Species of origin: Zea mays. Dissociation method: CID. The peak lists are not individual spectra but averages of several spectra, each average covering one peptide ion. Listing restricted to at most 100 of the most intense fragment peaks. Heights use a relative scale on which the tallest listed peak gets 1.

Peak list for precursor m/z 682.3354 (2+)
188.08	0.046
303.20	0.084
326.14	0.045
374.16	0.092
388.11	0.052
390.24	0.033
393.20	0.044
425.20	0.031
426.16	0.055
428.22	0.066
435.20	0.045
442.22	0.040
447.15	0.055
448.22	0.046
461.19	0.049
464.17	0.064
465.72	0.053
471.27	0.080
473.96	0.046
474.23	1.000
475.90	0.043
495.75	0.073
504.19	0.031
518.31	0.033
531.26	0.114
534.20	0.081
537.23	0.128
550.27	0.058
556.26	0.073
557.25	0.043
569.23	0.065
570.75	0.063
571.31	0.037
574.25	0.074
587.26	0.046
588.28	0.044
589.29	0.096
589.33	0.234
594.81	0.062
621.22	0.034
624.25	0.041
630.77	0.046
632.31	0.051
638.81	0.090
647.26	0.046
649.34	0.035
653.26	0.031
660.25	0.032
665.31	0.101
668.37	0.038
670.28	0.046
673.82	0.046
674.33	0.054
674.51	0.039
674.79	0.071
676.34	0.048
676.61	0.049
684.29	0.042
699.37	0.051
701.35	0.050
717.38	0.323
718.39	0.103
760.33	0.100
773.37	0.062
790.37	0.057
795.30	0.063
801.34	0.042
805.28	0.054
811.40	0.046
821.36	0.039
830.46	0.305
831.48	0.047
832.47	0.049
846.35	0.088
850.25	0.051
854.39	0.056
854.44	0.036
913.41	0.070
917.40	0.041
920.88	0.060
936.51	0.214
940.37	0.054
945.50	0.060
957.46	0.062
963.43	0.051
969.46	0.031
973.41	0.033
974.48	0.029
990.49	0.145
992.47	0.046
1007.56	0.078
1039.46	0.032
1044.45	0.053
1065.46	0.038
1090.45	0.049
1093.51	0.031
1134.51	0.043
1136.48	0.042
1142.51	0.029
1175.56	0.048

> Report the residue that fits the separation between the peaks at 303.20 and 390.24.
The difference is 87.04, which corresponds to serine (S), residue mass 87.03.

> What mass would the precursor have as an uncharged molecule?
Taking the proton mass 1.00728 off the m/z and then multiplying by 2 gives 1362.656 Da.

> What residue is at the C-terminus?
Lysine [K].

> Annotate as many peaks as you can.
303.20 y3 +VGK
390.24 y4 +S
589.33 y6 +AQ
717.38 y7 +Q
830.46 y8 +L
990.49 y9 +C(cam)
495.75 y9++
1175.56 y11 +GQ
588.28 y11++
638.81 y12++ +T
374.16 b4
534.20 b5 +C(cam)
647.26 b6 +L
846.35 b8 +QA
571.31 y6-H2O
699.37 y7-H2O
1044.45 b10-NH3
1142.51 b11-H2O
673.82 p-NH3++
674.33 p-NH3++ iso1
718.39 y7 iso1
831.48 y8 iso1

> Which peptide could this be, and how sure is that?
STGQC(cam)LQAQSVGK - very high, 99%

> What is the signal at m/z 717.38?
Peak m/z 717.38 -> y7: the last 7 residues (QAQSVGK), charge 1+.